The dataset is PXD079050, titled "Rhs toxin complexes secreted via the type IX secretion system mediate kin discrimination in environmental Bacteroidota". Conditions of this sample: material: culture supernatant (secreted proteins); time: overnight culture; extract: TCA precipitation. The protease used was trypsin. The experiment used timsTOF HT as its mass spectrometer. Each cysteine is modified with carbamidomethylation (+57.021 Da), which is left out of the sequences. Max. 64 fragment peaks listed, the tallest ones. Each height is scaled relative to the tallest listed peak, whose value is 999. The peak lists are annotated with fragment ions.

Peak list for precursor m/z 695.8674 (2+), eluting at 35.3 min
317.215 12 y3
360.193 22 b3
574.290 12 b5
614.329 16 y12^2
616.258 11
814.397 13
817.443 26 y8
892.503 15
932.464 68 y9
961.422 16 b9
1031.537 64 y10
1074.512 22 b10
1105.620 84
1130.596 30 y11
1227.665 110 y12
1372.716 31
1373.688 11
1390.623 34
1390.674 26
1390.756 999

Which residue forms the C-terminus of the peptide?
That is lysine (K).

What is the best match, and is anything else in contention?
* YPVVDSEGNIIGK [99%]